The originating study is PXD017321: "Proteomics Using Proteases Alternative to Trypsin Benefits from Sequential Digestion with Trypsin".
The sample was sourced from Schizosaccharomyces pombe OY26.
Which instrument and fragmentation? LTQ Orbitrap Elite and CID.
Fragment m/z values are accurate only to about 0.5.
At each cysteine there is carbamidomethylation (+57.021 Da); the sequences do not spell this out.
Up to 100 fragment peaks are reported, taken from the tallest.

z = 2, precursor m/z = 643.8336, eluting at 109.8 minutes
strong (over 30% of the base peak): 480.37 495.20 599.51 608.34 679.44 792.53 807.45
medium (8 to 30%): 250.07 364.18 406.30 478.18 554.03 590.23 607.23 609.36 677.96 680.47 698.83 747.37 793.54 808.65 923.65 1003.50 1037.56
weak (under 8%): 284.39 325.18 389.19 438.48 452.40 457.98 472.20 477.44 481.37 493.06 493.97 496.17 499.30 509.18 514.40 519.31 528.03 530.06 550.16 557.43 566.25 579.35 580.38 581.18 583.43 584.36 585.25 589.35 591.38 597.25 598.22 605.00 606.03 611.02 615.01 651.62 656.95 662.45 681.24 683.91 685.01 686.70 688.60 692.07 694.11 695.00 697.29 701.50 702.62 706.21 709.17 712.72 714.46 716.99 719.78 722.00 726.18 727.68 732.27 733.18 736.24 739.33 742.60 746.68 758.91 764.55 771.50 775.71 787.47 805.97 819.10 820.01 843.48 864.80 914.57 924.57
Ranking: {"LGLPVQAIMNCA": "firm, 99%"}
PTMs: only the fixed ones; Chemical formula: C55H95N15O16S2; Theoretical neutral mass: 1285.6523 Da; Bond coverage: 5 of 11; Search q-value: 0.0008; From protein: Large ribosomal subunit protein uL14A (rpl2301, P0CT60); Position in protein: 17-28; Observed mass: 1285.653 Da; Residues the ladder does not order: L1-L3, P4-V5, Q6-I8, C11-A12
Identified fragments: b8 792.53; y5 or b6 608.34; y4 495.20; b7 or y6 679.44; y7 807.45; b5 480.37; b9 923.65; b8 13C 793.54; y9 1003.50; y3 364.18; y2 250.07; y4-NH3 478.18; y5-H2O 590.23; b10 1037.56; a5 452.40; y4 13C 496.17; b7-NH3 662.45; b9 13C 924.57; b5 13C 481.37